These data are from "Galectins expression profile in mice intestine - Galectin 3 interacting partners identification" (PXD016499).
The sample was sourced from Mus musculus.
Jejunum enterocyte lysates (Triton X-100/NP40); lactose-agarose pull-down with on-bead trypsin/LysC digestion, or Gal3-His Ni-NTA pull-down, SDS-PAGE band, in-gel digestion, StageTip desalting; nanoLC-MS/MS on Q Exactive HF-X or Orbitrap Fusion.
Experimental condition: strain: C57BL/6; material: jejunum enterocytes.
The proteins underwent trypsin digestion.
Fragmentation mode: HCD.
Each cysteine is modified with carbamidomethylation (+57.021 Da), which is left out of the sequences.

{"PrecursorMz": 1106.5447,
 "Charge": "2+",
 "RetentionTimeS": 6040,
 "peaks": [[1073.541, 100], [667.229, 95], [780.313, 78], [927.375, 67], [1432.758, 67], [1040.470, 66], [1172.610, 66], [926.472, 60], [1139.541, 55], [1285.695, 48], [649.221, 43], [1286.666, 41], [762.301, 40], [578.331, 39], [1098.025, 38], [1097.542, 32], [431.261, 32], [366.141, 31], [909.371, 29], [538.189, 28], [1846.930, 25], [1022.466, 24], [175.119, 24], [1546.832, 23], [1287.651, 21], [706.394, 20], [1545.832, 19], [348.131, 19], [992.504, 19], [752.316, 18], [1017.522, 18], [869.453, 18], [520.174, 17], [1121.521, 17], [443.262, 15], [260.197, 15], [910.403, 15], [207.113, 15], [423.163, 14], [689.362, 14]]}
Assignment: [Acetyl]-ADHGDEIFLVFGYQFGNIK (prob. 0.90)
Mods: acetylation on the N-terminus
Elemental formula: C104H146N24O30
Precursor error: +5.1 ppm
Bonds covered: 15 of 18
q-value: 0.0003
Protein: Pyrethroid hydrolase Ces2e (Ces2e, Q8BK48)
Protein positions: 455-473
Taxon: Mus musculus
Observed mass: 2211.075 Da
Order taken from the database: A1-D2, G16-N17, I18-K19
What each peak is: 260.197 y2; 348.131 b3-H2O; 366.141 b3; 423.163 b4; 431.261 y4; 520.174 b5-H2O; 538.189 b5; 578.331 y5; 649.221 b6-H2O; 667.229 b6; 689.362 y6-NH3; 706.394 y6; 752.316 a7; 762.301 b7-H2O; 780.313 b7; 869.453 y7; 909.371 b8-H2O; 926.472 y8; 927.375 b8; 992.504 y17++; 1022.466 b9-H2O; 1040.470 b9; 1073.541 y9; 1097.542 precursor-H2O++; 1098.025 precursor-NH3++; 1121.521 b10-H2O; 1139.541 b10; 1172.610 y10; 1285.695 y11; 1432.758 y12; 1545.832 y13; 1546.832 y13 isotope; 1846.930 y16